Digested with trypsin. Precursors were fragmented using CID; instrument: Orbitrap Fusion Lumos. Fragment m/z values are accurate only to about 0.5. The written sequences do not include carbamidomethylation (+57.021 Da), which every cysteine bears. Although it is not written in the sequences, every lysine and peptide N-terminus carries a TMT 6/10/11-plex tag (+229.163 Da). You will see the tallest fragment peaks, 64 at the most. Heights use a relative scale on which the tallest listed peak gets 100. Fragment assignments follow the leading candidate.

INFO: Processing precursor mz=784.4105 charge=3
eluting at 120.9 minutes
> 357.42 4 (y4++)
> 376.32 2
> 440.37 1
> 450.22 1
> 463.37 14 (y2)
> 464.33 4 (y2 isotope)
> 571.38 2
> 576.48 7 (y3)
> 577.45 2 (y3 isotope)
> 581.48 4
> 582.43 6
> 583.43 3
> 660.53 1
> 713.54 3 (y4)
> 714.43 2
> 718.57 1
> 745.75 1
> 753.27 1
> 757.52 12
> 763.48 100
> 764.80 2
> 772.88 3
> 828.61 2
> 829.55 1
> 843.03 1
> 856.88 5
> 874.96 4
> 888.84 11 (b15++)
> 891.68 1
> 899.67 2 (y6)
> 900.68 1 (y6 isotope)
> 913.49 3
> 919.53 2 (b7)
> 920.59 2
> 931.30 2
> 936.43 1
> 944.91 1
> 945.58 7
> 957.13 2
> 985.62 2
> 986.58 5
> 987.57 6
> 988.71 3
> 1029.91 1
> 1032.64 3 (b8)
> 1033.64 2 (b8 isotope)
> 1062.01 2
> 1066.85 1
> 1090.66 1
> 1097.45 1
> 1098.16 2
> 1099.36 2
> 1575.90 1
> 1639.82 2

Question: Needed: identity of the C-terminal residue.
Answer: Lysine (K)

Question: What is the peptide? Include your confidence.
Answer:
#1 PIMFSGGIGSM[Oxidation]EADHISK, 0.99